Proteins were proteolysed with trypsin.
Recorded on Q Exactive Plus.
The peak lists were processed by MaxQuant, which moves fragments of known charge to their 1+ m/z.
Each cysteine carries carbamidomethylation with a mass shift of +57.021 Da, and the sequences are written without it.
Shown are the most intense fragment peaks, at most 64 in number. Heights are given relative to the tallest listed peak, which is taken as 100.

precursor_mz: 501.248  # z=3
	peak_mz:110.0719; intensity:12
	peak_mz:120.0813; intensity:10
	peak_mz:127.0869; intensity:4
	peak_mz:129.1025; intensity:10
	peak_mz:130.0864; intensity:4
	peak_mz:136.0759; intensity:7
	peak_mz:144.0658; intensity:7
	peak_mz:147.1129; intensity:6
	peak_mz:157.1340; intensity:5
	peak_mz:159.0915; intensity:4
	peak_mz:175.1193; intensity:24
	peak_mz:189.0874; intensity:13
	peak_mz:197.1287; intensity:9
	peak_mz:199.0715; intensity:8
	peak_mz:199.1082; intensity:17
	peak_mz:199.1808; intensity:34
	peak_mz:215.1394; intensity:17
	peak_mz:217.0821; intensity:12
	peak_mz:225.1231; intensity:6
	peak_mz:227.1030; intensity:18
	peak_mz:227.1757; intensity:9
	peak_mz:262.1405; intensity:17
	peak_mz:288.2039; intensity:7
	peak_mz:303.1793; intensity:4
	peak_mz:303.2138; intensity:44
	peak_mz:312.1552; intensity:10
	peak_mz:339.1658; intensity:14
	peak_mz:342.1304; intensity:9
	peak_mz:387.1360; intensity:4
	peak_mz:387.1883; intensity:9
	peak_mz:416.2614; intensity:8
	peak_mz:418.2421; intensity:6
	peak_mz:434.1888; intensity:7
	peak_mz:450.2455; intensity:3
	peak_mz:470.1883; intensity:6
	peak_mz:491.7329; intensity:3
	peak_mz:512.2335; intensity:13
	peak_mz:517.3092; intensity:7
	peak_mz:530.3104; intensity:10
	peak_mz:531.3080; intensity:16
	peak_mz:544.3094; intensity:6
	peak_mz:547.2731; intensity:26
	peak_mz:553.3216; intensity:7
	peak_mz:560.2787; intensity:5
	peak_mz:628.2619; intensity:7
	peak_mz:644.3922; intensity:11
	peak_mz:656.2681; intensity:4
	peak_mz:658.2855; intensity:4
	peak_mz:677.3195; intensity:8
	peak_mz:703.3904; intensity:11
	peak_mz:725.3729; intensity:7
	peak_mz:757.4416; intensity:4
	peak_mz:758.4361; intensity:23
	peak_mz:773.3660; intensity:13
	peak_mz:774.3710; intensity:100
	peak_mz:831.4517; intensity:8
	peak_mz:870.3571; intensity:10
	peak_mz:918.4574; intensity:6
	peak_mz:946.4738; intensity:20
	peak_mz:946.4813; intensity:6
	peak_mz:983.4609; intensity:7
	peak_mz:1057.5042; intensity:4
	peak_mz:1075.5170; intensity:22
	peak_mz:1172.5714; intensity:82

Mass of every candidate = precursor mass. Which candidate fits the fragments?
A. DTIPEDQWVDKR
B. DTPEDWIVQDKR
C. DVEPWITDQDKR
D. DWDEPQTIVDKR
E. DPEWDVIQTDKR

Choose A, DTIPEDQWVDKR. Totals of matched b and y ions: 10 for A, 4 for B, 3 for C, 4 for D and 5 for E.

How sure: almost certain
Peak annotations: y9 = 1172.57 | y2 = 303.21 | y1 = 175.12 | y8 = 1075.52 | y7 = 946.47 | a2 = 189.09 | b2 = 217.08 | y5 = 703.39 | b3-H2O = 312.16 | internal PED = 342.13 | y6 = 831.45 | b2-H2O = 199.07 | y4 = 517.31 | y3 = 418.24 | internal PEDQ = 470.19 | internal PEDQW = 656.27 | immonium W = 159.09 | y8-H2O = 1057.50